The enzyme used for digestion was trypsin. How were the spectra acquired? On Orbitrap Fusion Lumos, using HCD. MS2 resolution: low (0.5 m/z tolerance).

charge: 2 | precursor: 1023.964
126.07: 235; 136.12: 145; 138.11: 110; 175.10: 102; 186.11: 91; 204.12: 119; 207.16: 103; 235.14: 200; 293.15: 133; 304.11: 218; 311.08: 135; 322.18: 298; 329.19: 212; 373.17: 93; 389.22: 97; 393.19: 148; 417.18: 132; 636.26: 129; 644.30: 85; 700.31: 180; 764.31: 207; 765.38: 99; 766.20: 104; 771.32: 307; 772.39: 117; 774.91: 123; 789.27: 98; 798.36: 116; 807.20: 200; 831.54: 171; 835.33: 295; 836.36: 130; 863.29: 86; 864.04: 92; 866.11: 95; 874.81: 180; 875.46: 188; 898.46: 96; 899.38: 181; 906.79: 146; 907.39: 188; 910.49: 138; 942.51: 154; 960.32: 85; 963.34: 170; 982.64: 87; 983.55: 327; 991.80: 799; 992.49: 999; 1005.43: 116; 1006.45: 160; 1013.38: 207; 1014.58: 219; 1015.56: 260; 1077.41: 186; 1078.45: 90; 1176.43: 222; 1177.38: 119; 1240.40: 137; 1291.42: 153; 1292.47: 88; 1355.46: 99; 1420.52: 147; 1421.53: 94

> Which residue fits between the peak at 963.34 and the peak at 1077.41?
The gap amounts to 114.07; the matching residue is asparagine (N) at residue mass 114.04.

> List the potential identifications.
1) YASLQEDYNKAQQDM(ox)AR (prob. 0.99)

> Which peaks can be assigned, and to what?
175.10 y1, 393.19 y3, 636.26 y5, 764.31 y6, 835.33 y7, 963.34 y8, 1077.41 y9, 1240.40 y10, 1355.46 y11, 863.29 y14++, 906.79 y15++, 235.14 b2, 322.18 b3, 807.20 b7, 304.11 b3-H2O, 417.18 b4-H2O, 789.27 b7-H2O, 207.16 a2, 765.38 y6 isotope, 836.36 y7 isotope, 1078.45 y9 isotope

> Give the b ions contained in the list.
b2, b3 and b7.

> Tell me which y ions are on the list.
y1, y3, y5, y6, y7, y8, y9, y10, y11, y14 and y15.